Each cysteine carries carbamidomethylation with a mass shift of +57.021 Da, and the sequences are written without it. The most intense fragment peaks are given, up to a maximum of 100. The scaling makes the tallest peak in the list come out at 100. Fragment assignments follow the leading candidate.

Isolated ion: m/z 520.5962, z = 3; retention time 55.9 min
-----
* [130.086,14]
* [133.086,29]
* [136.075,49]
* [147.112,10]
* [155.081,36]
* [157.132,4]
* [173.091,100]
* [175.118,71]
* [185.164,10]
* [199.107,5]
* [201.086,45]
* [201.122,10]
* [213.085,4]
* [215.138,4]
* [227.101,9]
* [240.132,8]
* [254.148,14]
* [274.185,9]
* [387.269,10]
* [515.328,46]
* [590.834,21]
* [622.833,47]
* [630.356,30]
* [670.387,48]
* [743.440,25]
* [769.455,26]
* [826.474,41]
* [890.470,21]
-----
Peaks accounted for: 175.118 [y1 +R], 274.185 [y2 +V], 387.269 [y3 +L], 515.328 [y4 +Q], 630.356 [y5 +D], 743.440 [y6 +L], 890.470 [y7 +M[+15.9949]], 622.833 [y10²⁺ +PEK], 201.086 [b2 +AE], 826.474 [y7-CH4SO], 590.834 [y10-CH4SO²⁺], 173.091 [a2], 199.107 [int. PE-CO], 213.085 [int. DP], 227.101 [int. PE]
Call: AEDPEKM[+15.9949]LDQLVR
Estimated probability: 99%
Molecular formula: C65H110N18O24S; Precursor error: +0.4 ppm; Intensity explained: 65%; Cleavages seen: 9 of 12; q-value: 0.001; Observed mass: 1558.767 Da; Residues whose order the peaks leave open: A1-E2, P4-K6

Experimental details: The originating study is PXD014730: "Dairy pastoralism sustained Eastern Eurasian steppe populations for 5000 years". Ancient dental calculus from individuals at archaeological sites in the Eastern Eurasian steppe was analysed by shotgun proteomics to detect dietary milk proteins. The aim was to date the onset of ruminant and horse dairying across about 5000 years. Sample details: organism: Homo sapiens (ancient); material: dental calculus; extract: demineralized, SP3 protein extraction. The enzyme used for digestion was trypsin. Instrument: Q Exactive.